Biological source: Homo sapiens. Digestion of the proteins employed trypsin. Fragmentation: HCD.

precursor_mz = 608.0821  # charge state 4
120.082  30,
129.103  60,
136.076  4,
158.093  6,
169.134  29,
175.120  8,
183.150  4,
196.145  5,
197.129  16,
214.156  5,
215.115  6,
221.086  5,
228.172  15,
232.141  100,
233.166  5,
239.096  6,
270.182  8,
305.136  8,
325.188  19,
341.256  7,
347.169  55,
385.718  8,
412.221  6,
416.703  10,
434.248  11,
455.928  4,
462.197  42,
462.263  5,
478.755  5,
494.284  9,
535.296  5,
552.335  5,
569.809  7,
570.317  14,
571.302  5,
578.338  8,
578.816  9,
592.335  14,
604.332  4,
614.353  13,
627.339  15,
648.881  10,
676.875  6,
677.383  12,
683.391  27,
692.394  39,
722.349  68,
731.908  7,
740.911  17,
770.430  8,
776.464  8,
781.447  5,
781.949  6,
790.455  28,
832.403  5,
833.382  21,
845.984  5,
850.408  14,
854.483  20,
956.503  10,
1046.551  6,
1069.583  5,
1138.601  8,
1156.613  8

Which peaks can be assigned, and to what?
175.120: y1 | 232.141: y2 | 347.169: y3 | 462.197: y4 | 305.136: y5 2+ | 722.349: y6 | 850.408: y7 | 228.172: b2 | 341.256: b3 | 614.353: b6 | 592.335: b10 2+ | 648.881: b11 2+ | 692.394: b12 2+ | 494.284: b13 3+ | 790.455: b14 2+ | 854.483: b15 2+ | 158.093: y1-NH3 | 215.115: y2-NH3 | 832.403: y7-H2O | 833.382: y7-NH3 | 416.703: y7-H2O 2+ | 1156.613: y20-H2O 2+ | 683.391: b12-H2O 2+ | 731.908: b13-H2O 2+ | 781.447: b14-H2O 2+ | 781.949: b14-NH3 2+ | 169.134: internal PV-CO | 197.129: internal PV | 325.188: internal PVQ | 412.221: internal SPVQ | 570.317: internal YRLH | 120.082: Imm-F | 136.076: Imm-Y

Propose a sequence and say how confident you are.
VKLGTDYRLHLSPVQIFDDGR (99%)

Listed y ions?
y1, y2, y3, y4, y5, y6 and y7.

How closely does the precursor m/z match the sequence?
Theoretical m/z = 608.0788, thus error = +5.3 ppm.

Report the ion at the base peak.
m/z 232.141 is labelled y2, which refers to the last 2 residues (GR), charge 1+.

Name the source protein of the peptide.
T-cell surface protein tactile (CD96, P40200), residues 223 to 243.